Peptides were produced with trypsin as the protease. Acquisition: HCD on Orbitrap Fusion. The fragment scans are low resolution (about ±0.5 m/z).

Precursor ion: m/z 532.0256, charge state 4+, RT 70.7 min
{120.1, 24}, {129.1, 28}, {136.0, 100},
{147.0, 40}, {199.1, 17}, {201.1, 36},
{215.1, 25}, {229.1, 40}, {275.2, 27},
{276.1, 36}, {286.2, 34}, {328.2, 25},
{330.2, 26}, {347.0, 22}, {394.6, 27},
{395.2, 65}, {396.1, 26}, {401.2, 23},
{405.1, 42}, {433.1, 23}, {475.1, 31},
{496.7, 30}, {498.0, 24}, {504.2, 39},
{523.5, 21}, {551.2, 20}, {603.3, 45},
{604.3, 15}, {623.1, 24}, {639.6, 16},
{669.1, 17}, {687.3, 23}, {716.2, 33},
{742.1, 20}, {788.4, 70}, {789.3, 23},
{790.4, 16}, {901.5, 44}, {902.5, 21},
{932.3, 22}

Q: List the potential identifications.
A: HHISIAEIYESELVDIEK, probability 99%

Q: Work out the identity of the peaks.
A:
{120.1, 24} ?, {129.1, 28} y1-H2O, {136.0, 100} imm. Y,
{147.0, 40} y1, {199.1, 17} ?, {201.1, 36} ?,
{215.1, 25} ?, {229.1, 40} ?, {275.2, 27} b2,
{276.1, 36} y2, {286.2, 34} ?, {328.2, 25} ?,
{330.2, 26} b6 2+, {347.0, 22} ?, {394.6, 27} ?,
{395.2, 65} b7 2+, {396.1, 26} ?, {401.2, 23} ?,
{405.1, 42} ?, {433.1, 23} ?, {475.1, 31} b4,
{496.7, 30} ?, {498.0, 24} ?, {504.2, 39} y4,
{523.5, 21} ?, {551.2, 20} ?, {603.3, 45} y5,
{604.3, 15} y5 iso1, {623.1, 24} ?, {639.6, 16} ?,
{669.1, 17} y11 2+, {687.3, 23} ?, {716.2, 33} y6,
{742.1, 20} ?, {788.4, 70} b7, {789.3, 23} b7 iso1,
{790.4, 16} ?, {901.5, 44} b8, {902.5, 21} b8 iso1,
{932.3, 22} y8

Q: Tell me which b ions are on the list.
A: b2, b4, b6, b7 and b8.

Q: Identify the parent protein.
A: NSF attachment protein beta S homeolog isoform X1 (napb.S, A0A8J0TEW1), residues 181 to 198; number of other genes with the same peptide: 2.